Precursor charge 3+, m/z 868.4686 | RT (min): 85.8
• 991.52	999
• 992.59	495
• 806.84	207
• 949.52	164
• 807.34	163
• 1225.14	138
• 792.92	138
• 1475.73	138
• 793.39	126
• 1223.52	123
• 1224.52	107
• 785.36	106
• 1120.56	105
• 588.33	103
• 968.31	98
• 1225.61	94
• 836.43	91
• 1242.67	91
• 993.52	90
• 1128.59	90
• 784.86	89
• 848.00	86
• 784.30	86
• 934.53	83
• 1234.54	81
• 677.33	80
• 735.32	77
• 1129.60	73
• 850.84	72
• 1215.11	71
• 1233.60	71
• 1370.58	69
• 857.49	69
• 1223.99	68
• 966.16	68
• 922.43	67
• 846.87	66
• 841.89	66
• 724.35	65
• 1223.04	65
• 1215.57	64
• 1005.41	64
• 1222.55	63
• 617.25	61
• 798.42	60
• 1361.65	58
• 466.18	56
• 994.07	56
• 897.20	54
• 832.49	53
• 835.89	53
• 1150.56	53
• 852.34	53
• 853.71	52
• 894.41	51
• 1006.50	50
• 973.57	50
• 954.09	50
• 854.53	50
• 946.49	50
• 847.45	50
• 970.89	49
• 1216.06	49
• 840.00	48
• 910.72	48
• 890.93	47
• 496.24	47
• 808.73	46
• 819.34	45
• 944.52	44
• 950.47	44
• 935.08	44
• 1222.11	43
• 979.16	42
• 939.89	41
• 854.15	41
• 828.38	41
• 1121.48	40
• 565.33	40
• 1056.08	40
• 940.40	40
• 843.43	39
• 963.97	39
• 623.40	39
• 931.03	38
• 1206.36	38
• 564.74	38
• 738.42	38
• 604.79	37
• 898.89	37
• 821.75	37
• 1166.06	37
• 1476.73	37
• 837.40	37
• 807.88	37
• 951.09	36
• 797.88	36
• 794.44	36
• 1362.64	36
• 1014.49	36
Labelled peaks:
623.40: y5
724.35: y6
894.41: y8
991.52: y9
1128.59: y10
1242.67: y11
935.08: y17++
588.33: b3
735.32: b4
836.43: b5
949.52: b6
1120.56: b8
1233.60: b9
1361.65: b10
1475.73: b11
806.84: b12++
1215.11: b20++
973.57: y9-H2O
677.33: y12-NH3++ or y12-H2O++
950.47: b6 isotope
992.59: y9 isotope
1121.48: b8 isotope
1129.60: y10 isotope
1362.64: b10 isotope
1476.73: b11 isotope
Peptide: [+304.2071]-PGEFTLGNIQNHPGLTSYVVR (99%)
Modifications: a TMTpro tag on the N-terminus
Formula: C111[13C]7H184N30[15N]2O34
Monoisotopic mass: 2602.3828 Da
Matched intensity: 42%
Backbone bonds with an ion: 13 of 20

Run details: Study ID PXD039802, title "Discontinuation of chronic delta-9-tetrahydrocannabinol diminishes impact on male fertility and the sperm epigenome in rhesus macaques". The sample material stems from Macaca mulatta. Sample details: run type: fraction series; material: seminal fluid; mixed conditions: pre-THC, moderate THC, heavy THC and post-discontinuation samples plus pooled reference. Proteins were proteolysed with trypsin. The instrument was Orbitrap Fusion. Low-resolution MS/MS; allow 0.5 m/z on fragment masses.